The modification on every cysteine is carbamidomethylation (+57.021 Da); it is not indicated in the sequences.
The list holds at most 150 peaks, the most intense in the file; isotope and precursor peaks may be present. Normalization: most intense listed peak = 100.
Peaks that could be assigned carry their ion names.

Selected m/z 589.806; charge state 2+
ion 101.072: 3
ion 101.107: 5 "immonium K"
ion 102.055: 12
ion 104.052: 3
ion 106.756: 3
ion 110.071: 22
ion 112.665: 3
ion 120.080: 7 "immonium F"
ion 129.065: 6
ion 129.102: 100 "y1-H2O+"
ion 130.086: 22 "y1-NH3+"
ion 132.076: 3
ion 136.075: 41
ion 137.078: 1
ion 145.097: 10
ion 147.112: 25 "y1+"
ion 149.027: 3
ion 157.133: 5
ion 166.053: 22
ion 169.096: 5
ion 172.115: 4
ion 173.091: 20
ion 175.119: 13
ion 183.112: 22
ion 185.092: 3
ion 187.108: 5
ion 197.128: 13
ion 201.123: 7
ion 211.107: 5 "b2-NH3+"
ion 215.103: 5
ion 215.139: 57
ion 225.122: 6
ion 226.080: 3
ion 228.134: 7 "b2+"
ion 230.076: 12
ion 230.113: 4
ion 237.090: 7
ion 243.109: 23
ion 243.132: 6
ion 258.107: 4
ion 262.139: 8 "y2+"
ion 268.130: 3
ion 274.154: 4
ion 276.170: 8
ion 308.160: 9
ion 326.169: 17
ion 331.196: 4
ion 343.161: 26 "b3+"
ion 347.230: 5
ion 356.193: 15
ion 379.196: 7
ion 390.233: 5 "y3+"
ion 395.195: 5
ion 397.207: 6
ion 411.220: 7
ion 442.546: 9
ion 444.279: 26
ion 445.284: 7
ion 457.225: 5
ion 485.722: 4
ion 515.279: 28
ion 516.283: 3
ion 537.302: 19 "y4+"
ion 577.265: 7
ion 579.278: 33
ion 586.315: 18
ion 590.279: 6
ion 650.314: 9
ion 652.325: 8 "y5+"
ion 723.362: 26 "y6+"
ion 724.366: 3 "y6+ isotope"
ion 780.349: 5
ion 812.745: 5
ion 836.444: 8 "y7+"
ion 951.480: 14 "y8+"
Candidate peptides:
#1 LNDIADFKDK	0.99
Mods: none
Elemental formula: C52H83N13O18
Share of listed intensity explained: 32%
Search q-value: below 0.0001

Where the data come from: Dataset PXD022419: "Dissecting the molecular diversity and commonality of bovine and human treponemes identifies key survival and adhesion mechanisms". Sample conditions: material: cell pellet. Enzymatic digestion was performed using trypsin. Run on Q Exactive.